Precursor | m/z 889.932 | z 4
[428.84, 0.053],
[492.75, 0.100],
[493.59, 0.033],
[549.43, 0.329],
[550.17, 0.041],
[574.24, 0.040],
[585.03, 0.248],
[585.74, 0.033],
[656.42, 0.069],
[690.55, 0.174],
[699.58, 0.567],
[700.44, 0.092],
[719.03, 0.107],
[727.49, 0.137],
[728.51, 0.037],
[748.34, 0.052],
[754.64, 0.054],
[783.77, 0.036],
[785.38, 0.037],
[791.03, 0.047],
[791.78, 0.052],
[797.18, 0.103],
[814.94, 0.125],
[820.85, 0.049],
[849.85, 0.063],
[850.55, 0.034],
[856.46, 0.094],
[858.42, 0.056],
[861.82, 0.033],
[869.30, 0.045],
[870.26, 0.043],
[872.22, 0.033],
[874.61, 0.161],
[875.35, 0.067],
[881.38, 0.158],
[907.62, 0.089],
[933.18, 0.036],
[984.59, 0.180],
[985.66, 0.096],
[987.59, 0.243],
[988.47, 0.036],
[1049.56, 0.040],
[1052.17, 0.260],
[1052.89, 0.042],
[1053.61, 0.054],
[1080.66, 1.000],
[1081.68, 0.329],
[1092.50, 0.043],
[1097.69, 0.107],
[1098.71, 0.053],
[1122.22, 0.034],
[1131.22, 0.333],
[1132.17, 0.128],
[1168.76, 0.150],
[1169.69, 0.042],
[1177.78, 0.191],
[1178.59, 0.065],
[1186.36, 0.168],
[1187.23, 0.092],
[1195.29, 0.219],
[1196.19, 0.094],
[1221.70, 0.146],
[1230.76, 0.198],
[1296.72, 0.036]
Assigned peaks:
549.43 b8++
656.42 b4
699.58 b11++ or a5
727.49 b5
728.51 b5 13C
797.18 y20+++ or y6
849.85 y14++
856.46 b6
907.62 y15++
984.59 b7
985.66 b7 13C
987.59 y16++
1049.56 y9-H2O
1052.17 y17++
1080.66 y18++
1097.69 b8
1131.22 y19++
1168.76 b9
1169.69 b9 13C
1195.29 y20++
1221.70 y21-H2O++
1230.76 y10 or y21++
1296.72 b10
First choice: (tmt)-LLEAAEQLAQTGEC(cam)DPEEIYQAAHQLEDR
Match probability: 99%
Modified residues: a TMT 6/10/11-plex tag on the N-terminus and carbamidomethylation on C14
Formula: C148[13C]4H239N40[15N]O55S
Intensity explained: 57%
Cleavages seen: 12 of 28
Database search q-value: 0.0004
Species: Homo sapiens
Measured neutral mass: 3555.699 Da
Order not fixed by the main ion series: L1-A4, P16-R29

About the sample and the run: Source organism: Homo sapiens. Protease used: trypsin. Fragmentation: CID; instrument: Orbitrap Fusion. Fragment masses are of low resolution, good to about 0.5 m/z.